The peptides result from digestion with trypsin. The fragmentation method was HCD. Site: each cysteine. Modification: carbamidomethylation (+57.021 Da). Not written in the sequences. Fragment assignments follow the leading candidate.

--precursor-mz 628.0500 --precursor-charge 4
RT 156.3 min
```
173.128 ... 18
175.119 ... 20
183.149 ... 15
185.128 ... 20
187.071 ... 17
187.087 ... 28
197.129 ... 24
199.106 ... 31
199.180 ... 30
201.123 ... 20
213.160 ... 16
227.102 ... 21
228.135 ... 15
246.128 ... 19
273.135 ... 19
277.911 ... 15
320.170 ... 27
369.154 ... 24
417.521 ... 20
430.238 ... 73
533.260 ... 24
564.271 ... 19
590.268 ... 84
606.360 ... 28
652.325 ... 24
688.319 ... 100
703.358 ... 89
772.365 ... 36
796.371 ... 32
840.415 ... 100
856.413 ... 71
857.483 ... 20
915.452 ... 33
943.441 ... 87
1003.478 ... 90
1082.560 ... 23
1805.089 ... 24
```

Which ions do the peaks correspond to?
y1+ 175.119, y4+ 430.238, y5+ 590.268, y6+ 703.358, y7+ 840.415, y8+ 1003.478, b3+ 369.154, b5+ 688.319, b7+ 856.413, b8+ 943.441, a8+ 915.452, internal SL-CO 173.128, internal PE-CO 199.106, internal SL 201.123, internal PE 227.102, internal YR 320.170

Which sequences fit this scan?
* (-17.03)-QAWYRPASPESLHYHLCSAPR, secure, 99%